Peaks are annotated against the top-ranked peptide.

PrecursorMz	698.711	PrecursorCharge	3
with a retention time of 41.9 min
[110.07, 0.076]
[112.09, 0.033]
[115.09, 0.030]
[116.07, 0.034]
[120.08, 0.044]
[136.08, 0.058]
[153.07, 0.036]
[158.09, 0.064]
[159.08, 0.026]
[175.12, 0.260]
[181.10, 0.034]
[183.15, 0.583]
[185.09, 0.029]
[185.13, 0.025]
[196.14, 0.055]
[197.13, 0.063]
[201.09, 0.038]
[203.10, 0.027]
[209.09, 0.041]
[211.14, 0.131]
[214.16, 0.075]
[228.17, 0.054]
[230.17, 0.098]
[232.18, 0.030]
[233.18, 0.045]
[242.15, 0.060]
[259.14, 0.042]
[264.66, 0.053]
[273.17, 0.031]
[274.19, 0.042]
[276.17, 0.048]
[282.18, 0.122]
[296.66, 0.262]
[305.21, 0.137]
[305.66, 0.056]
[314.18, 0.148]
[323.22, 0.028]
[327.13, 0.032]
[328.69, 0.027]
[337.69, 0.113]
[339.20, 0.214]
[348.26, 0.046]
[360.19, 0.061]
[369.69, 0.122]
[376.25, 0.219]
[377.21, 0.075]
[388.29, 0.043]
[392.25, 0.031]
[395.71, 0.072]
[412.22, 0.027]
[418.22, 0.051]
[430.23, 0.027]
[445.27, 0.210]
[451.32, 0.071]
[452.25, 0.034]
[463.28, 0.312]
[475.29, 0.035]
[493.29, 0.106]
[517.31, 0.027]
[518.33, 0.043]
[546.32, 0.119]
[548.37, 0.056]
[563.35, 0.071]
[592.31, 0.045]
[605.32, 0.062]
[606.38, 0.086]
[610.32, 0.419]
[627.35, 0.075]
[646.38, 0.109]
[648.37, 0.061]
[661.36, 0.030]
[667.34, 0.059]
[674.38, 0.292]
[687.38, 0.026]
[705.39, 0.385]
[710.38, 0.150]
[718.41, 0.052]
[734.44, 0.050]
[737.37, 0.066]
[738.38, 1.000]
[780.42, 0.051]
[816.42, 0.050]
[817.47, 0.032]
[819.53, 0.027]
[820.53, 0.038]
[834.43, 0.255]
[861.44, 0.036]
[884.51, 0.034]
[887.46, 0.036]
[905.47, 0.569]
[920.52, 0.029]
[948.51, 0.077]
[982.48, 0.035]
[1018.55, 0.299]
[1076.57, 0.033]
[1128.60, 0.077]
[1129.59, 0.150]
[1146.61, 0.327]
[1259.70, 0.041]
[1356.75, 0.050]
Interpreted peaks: 175.12 y1 +R, 276.17 y2 +T, 377.21 y3 +T, 648.37 y6 +TGI, 705.39 y7 +G, 834.43 y8 +E, 905.47 y9 +A, 1018.55 y10 +I, 1146.61 y11 +Q, 1259.70 y12 +I, 1356.75 y13 +P, 816.42 y15^2 +M[Oxidation]Q, 376.25 b1 +[TMTpro]-A, 463.28 b2 +S, 610.32 b3 +M[Oxidation], 738.38 b4 +Q, 948.51 b6 +PI, 1076.57 b7 +Q, 158.09 y1-NH3, 259.14 y2-NH3, 360.19 y3-NH3, 687.38 y7-H2O, 887.46 y9-H2O, 1128.60 y11-H2O, 1129.59 y11-NH3, 445.27 b2-H2O, 546.32 b3-CH4SO, 592.31 b3-H2O, 674.38 b4-CH4SO, 884.51 b6-CH4SO, 348.26 a1, 710.38 a4, 920.52 a6, 159.08 int. GT, 183.15 int. PI-CO, 185.09 int. TT-H2O, 185.13 int. IA, 201.09 int. AE, 203.10 int. TT, 211.14 int. PI, 214.16 int. IQ-CO, 242.15 int. IQ, 339.20 int. QPI, 112.09 immonium R-NH3, 305.21 tag ion
Proposed peptides:
1. [TMTpro]-ASM[Oxidation]QPIQIAEGTGITTR 0.99
PTMs: a TMTpro tag on the N-terminus and oxidation on M3
Chemical formula: C82[13C]7H153N23[15N]2O30S
Intensity explained: 69%
Bond coverage: 14 of 16
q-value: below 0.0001
Source protein: Nuclear mitotic apparatus protein 1 (NUMA1, Q14980)
Species: Homo sapiens
Neutral mass: 2093.111 Da

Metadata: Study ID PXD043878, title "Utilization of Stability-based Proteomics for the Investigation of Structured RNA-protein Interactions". The sample under study is from Homo sapiens. Sample details: strain: LNCaP; material: nuclear lysate. The digesting enzyme was trypsin. Setup: Orbitrap Exploris 480, HCD.